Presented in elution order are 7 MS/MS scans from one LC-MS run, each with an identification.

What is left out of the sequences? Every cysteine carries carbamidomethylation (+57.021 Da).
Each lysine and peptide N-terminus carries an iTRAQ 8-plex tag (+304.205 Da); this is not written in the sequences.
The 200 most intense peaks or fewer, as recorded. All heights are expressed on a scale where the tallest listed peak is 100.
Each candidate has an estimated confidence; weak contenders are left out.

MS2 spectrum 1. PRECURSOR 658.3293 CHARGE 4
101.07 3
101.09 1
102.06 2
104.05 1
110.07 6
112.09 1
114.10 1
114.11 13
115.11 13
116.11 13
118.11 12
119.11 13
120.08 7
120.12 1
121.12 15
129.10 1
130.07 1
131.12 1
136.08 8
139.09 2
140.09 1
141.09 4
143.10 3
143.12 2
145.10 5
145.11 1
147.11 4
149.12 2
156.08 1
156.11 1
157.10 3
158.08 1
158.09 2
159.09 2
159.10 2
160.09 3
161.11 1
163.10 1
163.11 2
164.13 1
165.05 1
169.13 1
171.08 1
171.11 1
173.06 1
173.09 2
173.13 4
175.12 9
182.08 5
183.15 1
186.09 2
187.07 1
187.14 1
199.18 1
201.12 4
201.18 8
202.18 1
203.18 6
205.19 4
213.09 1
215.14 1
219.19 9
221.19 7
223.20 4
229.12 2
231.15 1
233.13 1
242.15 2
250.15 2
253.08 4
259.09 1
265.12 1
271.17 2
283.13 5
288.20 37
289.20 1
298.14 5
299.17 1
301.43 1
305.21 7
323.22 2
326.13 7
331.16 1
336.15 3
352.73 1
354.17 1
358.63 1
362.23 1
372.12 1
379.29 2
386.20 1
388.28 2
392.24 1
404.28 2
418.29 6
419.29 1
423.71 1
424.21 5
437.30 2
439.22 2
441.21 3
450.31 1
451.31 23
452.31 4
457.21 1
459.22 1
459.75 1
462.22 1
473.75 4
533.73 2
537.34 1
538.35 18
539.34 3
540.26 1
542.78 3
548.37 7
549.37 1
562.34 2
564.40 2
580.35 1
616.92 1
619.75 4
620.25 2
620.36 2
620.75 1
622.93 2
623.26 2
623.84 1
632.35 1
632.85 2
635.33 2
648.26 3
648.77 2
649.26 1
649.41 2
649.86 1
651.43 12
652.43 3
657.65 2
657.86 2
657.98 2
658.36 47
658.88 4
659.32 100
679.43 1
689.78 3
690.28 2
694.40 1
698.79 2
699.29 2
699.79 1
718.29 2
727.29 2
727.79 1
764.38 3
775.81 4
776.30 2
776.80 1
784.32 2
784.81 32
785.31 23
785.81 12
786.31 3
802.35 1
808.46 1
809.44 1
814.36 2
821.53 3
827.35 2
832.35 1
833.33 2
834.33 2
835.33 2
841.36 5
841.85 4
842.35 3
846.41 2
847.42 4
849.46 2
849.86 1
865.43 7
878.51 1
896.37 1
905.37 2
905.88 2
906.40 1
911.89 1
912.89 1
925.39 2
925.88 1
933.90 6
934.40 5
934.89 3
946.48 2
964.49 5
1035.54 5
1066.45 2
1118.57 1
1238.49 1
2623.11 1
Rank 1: SFCDHDGDGTGDLQGILSK - firm
Mods: only the fixed ones; Source protein: alpha-glucosidase (C7M84_010198, A0A3R7M490); Position in protein: 53-71; Protein's organism: Penaeus vannamei; Order not shown by the fragments: F2-D4, H5-D6, G7-D8
Assignments:
b12²⁺ 784.81
b12²⁺ M+1 785.31
y1 451.31
y2 538.35
tag reporter 121.12
tag reporter 119.11
tag reporter 114.11
tag reporter 115.11
tag reporter 116.11
y3 651.43
tag reporter 118.11
b12²⁺ M+2 785.81
b15²⁺ 933.90
immonium H 110.07
b13²⁺ 841.36
b15²⁺ M+1 934.40
b12-H2O²⁺ 775.81
y1 M+1 452.31
b8²⁺ 619.75
y2 M+1 539.34
y3 M+1 652.43
b15²⁺ M+2 934.89
immonium Q 101.07
b9²⁺ 648.26
y5 821.53
b12²⁺ M+3 786.31
b10-H2O²⁺ 689.78
b12-H2O²⁺ M+1 776.30
b14²⁺ M+1 905.88
b10-H2O²⁺ M+1 690.28
b6²⁺ 533.73
b14²⁺ 905.37
b8²⁺ M+1 620.25
b11-H2O²⁺ 718.29
b10²⁺ 698.79
b11²⁺ 727.29
b4 814.36
b6 1066.45
b15-NH3²⁺ 925.39
b10²⁺ M+1 699.29
int(LQG) 299.17
b11²⁺ M+1 727.79
b14-H2O²⁺ 896.37
b15-NH3²⁺ M+1 925.88
b13-H2O²⁺ 832.35
b12-H2O²⁺ M+2 776.80
b1 392.24
b8²⁺ M+2 620.75
b10²⁺ M+2 699.79
tag reporter 114.10
y8-H2O²⁺ 580.35
b8 1238.49
tag reporter 120.12

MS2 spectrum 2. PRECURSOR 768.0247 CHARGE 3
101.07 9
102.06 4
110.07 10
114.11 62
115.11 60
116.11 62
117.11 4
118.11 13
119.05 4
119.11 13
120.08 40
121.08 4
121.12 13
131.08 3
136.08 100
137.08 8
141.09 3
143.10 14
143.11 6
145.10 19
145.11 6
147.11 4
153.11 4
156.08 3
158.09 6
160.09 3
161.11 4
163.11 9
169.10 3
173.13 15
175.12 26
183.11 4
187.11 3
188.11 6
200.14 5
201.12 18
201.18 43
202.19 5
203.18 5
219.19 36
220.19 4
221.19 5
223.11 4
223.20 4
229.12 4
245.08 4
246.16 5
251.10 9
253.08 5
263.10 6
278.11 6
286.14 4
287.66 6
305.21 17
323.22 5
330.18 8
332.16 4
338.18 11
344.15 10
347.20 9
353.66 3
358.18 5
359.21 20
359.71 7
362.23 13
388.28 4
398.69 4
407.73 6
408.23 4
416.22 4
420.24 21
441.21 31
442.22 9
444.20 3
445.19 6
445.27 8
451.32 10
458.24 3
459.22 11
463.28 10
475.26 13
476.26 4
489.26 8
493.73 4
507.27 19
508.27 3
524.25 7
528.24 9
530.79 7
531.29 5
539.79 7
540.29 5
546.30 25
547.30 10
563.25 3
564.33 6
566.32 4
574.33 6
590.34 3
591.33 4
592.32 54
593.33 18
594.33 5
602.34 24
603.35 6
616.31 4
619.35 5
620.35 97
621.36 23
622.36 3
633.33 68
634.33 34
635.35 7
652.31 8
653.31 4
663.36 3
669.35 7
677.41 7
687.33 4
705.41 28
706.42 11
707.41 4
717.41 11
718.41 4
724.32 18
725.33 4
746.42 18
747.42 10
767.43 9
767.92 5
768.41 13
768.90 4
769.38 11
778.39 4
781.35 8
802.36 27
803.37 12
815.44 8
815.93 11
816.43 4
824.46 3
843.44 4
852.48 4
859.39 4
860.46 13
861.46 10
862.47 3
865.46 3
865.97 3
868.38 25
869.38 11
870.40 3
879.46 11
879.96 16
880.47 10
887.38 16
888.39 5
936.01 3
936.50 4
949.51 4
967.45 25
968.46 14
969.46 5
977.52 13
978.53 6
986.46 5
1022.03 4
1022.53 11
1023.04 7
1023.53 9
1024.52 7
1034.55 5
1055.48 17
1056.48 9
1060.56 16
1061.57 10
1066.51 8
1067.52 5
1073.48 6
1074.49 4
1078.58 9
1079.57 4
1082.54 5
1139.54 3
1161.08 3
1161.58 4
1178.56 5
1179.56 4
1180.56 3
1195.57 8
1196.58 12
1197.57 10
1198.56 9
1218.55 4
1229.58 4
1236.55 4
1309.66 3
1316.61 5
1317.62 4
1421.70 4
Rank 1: DGSCYVSYVVSEQGEYR - good / DSGCYVSYVVSEQGEYR - speculative
The order of two neighbouring residues is in doubt.
Mods: only the fixed ones; Source protein: Putative filamin-A isoform X4 (C7M84_021889, A0A3R7Q393); Position in protein: 563-579; Protein's organism: Penaeus vannamei; Order not shown by the fragments: G2-C4, G14-E15
Assignments for the first candidate:
immonium Y 136.08
tag reporter 116.11
tag reporter 114.11
tag reporter 115.11
y1 175.12
y7 868.38
y8 967.45
b1 420.24
b4 724.32
whole tag 305.21
b7-H2O 1055.48
b5 887.38
y8 M+1 968.46
tag reporter 121.12
tag reporter 119.11
tag reporter 118.11
y2 338.18
immonium Q 101.07
b7-H2O M+1 1056.48
immonium Y M+1 137.08
y9 1066.51
y5 652.31
y6 781.35
y4 524.25
b7 1073.48
y1-NH3 158.09
y11 1316.61
y8 M+2 969.46
b5 M+1 888.39
b6 986.46
y9 M+1 1067.52
immonium E 102.06
b8 1236.55
b4 M+1 725.33
a5 859.39
y11 M+1 1317.62
b7 M+1 1074.49
b8-H2O 1218.55
y5 M+1 653.31
tag reporter 117.11
y10 1229.58

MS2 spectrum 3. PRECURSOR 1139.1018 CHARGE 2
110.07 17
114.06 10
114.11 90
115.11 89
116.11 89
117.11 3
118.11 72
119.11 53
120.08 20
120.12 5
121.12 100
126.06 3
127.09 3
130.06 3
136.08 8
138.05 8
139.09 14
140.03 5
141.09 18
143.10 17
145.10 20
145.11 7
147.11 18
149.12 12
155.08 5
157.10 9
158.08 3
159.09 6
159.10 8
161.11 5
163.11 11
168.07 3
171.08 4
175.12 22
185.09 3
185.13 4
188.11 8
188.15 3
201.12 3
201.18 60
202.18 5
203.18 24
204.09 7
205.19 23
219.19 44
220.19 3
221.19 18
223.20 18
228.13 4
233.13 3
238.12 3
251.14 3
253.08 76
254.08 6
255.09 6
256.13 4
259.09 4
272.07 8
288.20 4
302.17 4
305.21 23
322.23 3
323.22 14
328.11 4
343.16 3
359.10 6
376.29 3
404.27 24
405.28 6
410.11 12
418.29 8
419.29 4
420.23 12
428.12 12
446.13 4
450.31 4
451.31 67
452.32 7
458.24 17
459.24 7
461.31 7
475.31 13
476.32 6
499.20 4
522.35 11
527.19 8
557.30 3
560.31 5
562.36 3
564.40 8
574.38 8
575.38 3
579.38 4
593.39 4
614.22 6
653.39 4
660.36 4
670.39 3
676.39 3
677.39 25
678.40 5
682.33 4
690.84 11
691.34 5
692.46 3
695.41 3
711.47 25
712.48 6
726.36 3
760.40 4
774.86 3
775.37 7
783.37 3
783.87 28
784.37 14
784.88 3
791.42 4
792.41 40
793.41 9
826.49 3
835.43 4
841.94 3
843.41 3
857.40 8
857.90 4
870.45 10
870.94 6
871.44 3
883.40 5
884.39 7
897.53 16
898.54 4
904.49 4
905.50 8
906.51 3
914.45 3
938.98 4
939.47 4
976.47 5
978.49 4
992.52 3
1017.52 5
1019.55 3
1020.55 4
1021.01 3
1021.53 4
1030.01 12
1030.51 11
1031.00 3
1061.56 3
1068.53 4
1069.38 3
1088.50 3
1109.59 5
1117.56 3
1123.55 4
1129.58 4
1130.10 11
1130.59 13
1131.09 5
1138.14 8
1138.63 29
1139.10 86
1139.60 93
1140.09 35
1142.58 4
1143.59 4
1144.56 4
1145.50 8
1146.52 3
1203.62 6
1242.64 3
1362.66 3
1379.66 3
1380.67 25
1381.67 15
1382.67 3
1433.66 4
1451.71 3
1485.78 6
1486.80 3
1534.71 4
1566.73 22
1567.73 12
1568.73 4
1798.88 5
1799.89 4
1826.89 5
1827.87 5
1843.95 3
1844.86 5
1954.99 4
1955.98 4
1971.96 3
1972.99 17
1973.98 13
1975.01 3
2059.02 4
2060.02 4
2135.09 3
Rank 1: RTDDISSWDADFLK - firm
Mods: only the fixed ones; Source protein: S-phase kinase-associated protein 1 (C7M84_010148, A0A423T4X7); Position in protein: 83-96; Protein's organism: Penaeus vannamei; Order not shown by the fragments: S7-D9
Assignments:
tag reporter 121.12
parent²⁺ M+1 1139.60
tag reporter 114.11
tag reporter 116.11
tag reporter 115.11
parent²⁺ 1139.10
tag reporter 118.11
y1 451.31
tag reporter 119.11
b4 792.41
b11²⁺ 783.87
b9 1380.67
b3 677.39
y3 711.47
b11 1566.73
y5 897.53
b9 M+1 1381.67
b11²⁺ M+1 784.37
parent-H2O²⁺ M+1 1130.59
b11 M+1 1567.73
b9²⁺ 690.84
parent-H2O²⁺ 1130.10
b4 M+1 793.41
b12²⁺ 857.40
b5 905.50
y2 564.40
b1 461.31
y1 M+1 452.32
immonium W 159.09
y10 1485.78
y3 M+1 712.48
parent-H2O²⁺ M+2 1131.09
b13 1826.89
y13-H2O 1798.88
tag reporter 120.12
b11 M+2 1568.73
y13-H2O M+1 1799.89
b9-NH3²⁺ 682.33
y5 M+1 898.54
b12²⁺ M+1 857.90
b3-NH3 660.36
b5 M+1 906.51
b11-H2O²⁺ 774.86
y10 M+1 1486.80
tag reporter 117.11
b10²⁺ 726.36
b10 1451.71
b6 992.52
y4 826.49
b9-H2O 1362.66
b9 M+2 1382.67
b2 562.36
b7-H2O 1061.56

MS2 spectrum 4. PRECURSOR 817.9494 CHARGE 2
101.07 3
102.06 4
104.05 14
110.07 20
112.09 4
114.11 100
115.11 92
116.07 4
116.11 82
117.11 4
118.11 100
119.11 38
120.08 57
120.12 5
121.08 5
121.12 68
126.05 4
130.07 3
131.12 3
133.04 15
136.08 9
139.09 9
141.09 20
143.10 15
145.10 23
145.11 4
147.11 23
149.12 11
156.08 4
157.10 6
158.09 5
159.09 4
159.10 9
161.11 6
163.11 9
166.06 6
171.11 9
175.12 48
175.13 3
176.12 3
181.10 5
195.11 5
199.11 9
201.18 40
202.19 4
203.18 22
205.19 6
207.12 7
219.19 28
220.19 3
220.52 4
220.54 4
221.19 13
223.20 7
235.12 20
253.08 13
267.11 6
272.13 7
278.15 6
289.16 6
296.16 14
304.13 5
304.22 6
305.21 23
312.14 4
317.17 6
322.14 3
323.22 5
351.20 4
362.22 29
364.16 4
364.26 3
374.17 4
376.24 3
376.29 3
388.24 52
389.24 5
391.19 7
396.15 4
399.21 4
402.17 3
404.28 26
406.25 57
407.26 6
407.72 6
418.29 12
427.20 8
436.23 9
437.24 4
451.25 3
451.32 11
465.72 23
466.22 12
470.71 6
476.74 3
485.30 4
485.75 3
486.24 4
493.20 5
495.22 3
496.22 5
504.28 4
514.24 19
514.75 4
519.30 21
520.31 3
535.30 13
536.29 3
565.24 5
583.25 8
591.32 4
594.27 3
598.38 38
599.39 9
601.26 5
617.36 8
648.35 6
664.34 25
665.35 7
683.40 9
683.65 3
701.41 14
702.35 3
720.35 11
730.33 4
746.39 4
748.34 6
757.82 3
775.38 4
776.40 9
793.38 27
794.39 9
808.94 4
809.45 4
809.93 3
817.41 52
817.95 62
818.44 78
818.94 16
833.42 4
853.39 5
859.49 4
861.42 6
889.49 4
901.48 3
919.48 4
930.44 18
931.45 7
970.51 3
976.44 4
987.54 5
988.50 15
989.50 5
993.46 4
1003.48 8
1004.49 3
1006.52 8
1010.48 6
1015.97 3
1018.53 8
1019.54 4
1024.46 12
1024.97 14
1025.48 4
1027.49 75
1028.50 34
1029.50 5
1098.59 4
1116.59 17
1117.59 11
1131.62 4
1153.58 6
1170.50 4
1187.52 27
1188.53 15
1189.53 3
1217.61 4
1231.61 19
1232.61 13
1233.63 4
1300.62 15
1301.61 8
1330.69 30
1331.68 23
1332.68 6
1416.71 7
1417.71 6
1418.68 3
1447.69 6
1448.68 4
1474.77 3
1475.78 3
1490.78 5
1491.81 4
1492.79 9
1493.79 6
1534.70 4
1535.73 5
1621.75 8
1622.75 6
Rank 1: VDEQLELLSER - good
Mods: only the fixed ones; Source protein: Cisplatin resistance-associated overexpressed protein (C7M84_017907, A0A3R7MKK2); Position in protein: 145-155; Protein's organism: Penaeus vannamei; Order not shown by the fragments: S9-E10
Assignments:
tag reporter 118.11
tag reporter 114.11
tag reporter 115.11
tag reporter 116.11
tag reporter 121.12
parent²⁺ 817.95
y1 175.12
tag reporter 119.11
b1 404.28
b2 519.30
y10 1231.61
y9 1116.59
y10 M+1 1232.61
y9 M+1 1117.59
b4 776.40
b6 1018.53
y5 617.36
y3 391.19
b3 648.35
y8 987.54
tag reporter 120.12
y1-NH3 158.09
y9-H2O 1098.59
b7 1131.62
immonium R-NH3 112.09
parent-NH3²⁺ 809.45
immonium E 102.06
y6 746.39
tag reporter 117.11
y4 504.28
y7 859.49
b5 889.49
parent-H2O²⁺ 808.94
y3-NH3 374.17
b6 M+1 1019.54
y1 M+1 176.12
b2 M+1 520.31
a1 376.29
y8-NH3 970.51
immonium Q 101.07

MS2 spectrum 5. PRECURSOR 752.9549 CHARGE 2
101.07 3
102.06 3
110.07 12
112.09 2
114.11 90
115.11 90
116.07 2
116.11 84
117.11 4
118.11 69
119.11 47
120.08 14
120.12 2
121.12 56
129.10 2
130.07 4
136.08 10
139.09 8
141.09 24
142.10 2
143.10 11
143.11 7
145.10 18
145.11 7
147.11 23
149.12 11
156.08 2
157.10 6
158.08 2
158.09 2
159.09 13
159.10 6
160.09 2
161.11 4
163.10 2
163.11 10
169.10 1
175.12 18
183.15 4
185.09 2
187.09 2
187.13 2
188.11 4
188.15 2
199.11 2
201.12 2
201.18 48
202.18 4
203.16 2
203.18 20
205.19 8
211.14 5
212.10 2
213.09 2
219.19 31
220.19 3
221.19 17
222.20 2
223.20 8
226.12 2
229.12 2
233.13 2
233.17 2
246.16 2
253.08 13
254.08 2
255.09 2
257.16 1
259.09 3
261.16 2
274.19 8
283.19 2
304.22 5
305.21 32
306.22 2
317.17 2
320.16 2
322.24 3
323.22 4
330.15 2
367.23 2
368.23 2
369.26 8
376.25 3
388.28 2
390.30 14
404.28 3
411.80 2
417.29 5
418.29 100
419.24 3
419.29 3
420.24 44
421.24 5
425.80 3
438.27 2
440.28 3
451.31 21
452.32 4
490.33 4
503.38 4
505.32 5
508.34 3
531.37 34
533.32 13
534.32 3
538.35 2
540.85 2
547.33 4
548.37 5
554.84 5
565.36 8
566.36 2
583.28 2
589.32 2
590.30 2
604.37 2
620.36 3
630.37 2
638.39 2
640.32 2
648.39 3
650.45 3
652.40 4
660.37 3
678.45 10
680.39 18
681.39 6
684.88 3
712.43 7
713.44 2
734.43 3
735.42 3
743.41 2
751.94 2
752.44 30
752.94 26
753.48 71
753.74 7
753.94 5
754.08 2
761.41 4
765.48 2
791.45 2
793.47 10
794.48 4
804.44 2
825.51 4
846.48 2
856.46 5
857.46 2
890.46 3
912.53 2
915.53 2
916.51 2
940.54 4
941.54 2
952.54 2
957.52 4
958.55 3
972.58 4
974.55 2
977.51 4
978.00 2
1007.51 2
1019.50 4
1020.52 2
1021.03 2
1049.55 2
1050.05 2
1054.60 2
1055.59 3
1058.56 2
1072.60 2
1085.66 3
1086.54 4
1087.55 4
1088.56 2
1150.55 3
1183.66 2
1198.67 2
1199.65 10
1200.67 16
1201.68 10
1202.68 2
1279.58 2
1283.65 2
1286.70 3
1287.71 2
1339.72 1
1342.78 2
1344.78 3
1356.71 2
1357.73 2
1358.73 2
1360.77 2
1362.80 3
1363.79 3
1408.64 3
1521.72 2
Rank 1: DIFIFNK - firm
Mods: only the fixed ones; Source protein: Putative phosphatidylinositol 4-phosphate 3-kinase C2 domain-containing subunit beta (C7M84_016338, A0A423SN87); Position in protein: 1045-1051; Protein's organism: Penaeus vannamei; Order not shown by the fragments: none
Assignments:
tag reporter 114.11
tag reporter 115.11
tag reporter 116.11
tag reporter 118.11
tag reporter 121.12
tag reporter 119.11
b1 420.24
y1 451.31
b3 680.39
b2 533.32
b4 793.47
y2 565.36
y3 712.43
b3 M+1 681.39
b1 M+1 421.24
a2 505.32
a3 652.40
y1 M+1 452.32
b5 940.54
b4 M+1 794.48
y4 825.51
y5 972.58
tag reporter 117.11
y6 1085.66
b2 M+1 534.32
tag reporter 120.12
y2 M+1 566.36
b5 M+1 941.54

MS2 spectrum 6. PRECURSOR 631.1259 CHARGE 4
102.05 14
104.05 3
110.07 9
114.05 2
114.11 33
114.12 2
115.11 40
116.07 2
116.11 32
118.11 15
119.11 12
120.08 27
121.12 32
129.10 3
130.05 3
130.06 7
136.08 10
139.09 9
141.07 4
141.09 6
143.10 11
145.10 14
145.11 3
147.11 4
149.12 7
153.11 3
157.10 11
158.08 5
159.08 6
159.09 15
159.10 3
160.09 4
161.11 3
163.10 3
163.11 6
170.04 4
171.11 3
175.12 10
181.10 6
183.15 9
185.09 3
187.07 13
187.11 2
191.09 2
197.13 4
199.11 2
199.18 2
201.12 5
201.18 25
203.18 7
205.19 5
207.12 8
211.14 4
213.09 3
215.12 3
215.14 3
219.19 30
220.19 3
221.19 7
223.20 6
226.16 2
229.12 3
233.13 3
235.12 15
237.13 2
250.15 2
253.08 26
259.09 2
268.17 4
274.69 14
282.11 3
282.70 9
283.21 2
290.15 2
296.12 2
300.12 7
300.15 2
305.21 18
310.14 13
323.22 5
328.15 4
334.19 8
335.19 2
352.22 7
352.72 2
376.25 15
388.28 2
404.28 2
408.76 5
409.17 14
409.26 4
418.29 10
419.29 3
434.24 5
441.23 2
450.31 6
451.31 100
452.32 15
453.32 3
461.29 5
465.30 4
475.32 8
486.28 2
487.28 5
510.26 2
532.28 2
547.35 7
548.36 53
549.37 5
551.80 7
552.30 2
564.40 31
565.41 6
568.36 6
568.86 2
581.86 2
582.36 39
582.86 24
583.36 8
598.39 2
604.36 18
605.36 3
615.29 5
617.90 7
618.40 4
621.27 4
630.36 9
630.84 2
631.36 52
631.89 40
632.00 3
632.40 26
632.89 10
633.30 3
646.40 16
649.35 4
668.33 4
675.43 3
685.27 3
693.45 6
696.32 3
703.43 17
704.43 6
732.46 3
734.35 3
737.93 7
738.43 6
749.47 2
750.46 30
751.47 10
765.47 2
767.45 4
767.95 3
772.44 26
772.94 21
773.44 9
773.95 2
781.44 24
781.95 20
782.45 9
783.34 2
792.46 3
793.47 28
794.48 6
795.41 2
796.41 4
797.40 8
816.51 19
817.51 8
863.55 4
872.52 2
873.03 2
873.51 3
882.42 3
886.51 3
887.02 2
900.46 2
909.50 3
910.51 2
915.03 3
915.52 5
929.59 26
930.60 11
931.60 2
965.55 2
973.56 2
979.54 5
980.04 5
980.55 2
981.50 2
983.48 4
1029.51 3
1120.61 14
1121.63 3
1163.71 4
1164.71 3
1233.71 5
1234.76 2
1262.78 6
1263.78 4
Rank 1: AVEVLLPHVPDSPIGELK - firm
Mods: only the fixed ones; Source protein: Uncharacterized protein (C7M84_024204, A0A423U1Q1); Position in protein: 79-96; Protein's organism: Penaeus vannamei; Order not shown by the fragments: P7-H8, P10-D11
Assignments:
y1 451.31
tag reporter 115.11
b8²⁺ 582.36
tag reporter 114.11
tag reporter 116.11
tag reporter 121.12
y2 564.40
y4 750.46
b12-H2O²⁺ 772.44
b6 929.59
b8²⁺ M+1 582.86
b12²⁺ 781.44
b12-H2O²⁺ M+1 772.94
b12²⁺ M+1 781.95
b5 816.51
b3 604.36
b4 703.43
b1 376.25
y1 M+1 452.32
tag reporter 118.11
immonium E 102.05
tag reporter 119.11
b6 M+1 930.60
y4 M+1 751.47
immonium H 110.07
y2²⁺ 282.70
b12-H2O²⁺ M+2 773.44
b12²⁺ M+2 782.45
b5 M+1 817.51
b2 475.32
b8²⁺ M+2 583.36
int(PHV) 334.19
b11²⁺ 737.93
int(PDS) 300.12
y2 M+1 565.41
b11²⁺ M+1 738.43
y3 693.45
b4 M+1 704.43
b9 1262.78
b16²⁺ 979.54
b16²⁺ M+1 980.04
b15²⁺ M+1 915.52
b8 1163.71
b9 M+1 1263.78
int(PIG) 268.17
y5 863.55
y4-H2O 732.46
b3 M+1 605.36
y3-H2O 675.43
b15²⁺ 915.03
int(PDS-H2O) 282.11
b8 M+1 1164.71
b14²⁺ 886.51
y1 M+2 453.32
int(IGE) 300.15
b6 M+2 931.60
b12-H2O²⁺ M+3 773.95
int(PDSPI) 510.26
b14²⁺ M+1 887.02
y2²⁺ M+1 283.21
y1²⁺ 226.16
tag reporter 114.12
b16²⁺ M+2 980.55
int(PHV) M+1 335.19

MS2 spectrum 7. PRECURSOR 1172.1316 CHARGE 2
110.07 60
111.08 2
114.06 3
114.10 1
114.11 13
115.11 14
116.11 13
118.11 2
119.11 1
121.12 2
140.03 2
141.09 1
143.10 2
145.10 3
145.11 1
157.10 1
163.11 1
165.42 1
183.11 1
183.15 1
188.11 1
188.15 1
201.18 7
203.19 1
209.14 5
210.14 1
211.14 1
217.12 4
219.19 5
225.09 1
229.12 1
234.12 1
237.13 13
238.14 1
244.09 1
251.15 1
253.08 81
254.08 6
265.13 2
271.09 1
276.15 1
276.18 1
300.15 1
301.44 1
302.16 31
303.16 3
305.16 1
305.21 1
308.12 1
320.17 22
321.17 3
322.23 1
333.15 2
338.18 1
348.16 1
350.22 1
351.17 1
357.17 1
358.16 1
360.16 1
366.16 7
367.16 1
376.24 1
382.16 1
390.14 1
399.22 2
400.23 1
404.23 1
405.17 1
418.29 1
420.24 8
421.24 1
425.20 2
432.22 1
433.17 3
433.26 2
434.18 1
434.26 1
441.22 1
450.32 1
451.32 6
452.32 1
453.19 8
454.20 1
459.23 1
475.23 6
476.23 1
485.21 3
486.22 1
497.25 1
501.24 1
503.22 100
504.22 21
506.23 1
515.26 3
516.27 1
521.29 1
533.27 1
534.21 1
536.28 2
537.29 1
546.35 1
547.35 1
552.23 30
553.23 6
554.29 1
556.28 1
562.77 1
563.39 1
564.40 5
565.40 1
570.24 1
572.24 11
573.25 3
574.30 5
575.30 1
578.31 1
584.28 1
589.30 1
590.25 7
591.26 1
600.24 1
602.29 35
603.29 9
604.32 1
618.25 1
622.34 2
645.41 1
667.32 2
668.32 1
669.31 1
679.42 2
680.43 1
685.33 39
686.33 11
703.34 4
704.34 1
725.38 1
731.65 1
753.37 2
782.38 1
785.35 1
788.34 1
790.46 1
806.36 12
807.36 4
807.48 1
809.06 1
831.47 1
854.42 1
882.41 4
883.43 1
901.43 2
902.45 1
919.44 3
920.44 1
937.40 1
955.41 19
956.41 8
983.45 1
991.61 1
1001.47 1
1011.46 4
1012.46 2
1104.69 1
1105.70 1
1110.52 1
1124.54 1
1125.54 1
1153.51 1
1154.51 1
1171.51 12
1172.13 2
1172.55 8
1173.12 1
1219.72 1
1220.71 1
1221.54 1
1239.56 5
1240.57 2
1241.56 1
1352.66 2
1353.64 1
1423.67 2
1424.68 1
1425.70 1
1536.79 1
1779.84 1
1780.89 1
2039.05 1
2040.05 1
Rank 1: DTTMEEIDLAIQDIK - good
Mods: only the fixed ones; Source protein: Selenocysteine lyase (C7M84_001759, A0A423TSV2); Position in protein: 414-428; Protein's organism: Penaeus vannamei; Order not shown by the fragments: none
Assignments:
tag reporter 115.11
tag reporter 116.11
tag reporter 114.11
b1 420.24
y1 451.32
b8 1239.56
y2 564.40
b6 1011.46
b5 882.41
parent²⁺ 1172.13
b3 622.34
b4 753.37
b9 1352.66
tag reporter 118.11
b8 M+1 1240.57
y3 679.42
b10 1423.67
b6 M+1 1012.46
tag reporter 121.12
b2 521.29
b7 1124.54
tag reporter 119.11
y7 1104.69
b3-H2O 604.32
b7 M+1 1125.54
y2 M+1 565.40
a5 854.42
y8 1219.72
y6 991.61
y4-NH3 790.46
y1 M+1 452.32
a6 983.45
a4 725.38
b8 M+2 1241.56
tag reporter 114.10
y4 807.48
b13 1779.84
y7 M+1 1105.70
b8-H2O 1221.54
b11 1536.79
y8 M+1 1220.71
y3 M+1 680.43

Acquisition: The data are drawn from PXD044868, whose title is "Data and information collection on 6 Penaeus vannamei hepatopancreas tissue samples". Species of origin: Penaeus vannamei. The sample: material: hepatopancreas; treatment: white spot syndrome virus infection; time: 12 h post infection. Protein digestion was performed with trypsin. Measured on Q Exactive HF.